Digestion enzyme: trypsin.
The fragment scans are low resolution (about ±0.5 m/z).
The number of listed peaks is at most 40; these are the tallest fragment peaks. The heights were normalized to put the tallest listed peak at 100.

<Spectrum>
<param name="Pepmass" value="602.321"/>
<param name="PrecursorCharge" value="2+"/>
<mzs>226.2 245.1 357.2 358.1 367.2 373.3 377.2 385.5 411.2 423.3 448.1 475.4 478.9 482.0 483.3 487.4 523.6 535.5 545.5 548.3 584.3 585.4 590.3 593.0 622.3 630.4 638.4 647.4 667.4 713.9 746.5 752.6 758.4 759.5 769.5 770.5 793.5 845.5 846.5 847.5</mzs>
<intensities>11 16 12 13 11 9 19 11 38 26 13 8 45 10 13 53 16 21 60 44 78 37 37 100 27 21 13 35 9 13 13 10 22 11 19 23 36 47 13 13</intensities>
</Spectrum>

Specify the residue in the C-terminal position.
Arginine, i.e. R.

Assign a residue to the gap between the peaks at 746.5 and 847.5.
The two peaks differ by 101.0; this matches threonine (T), residue mass 101.0.

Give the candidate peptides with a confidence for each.
IGADTVVHPER[Label:13C(6)15N(4)]
Probability: 99%
Not ruled out: n/a

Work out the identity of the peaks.
357.2: b4; 411.2: y3; 482.0: y8²⁺; 548.3: y4; 593.0: precursor-H2O²⁺; 630.4: y5-NH3; 638.4: b7-H2O; 647.4: y5; 746.5: y6; 793.5: b8; 847.5: y7

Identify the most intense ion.
The peak at m/z 593.0 comes from precursor-H2O²⁺, that is, the whole peptide after loss of water.

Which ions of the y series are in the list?
y3, y4, y5, y6, y7 and y8.

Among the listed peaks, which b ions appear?
b4 and b8.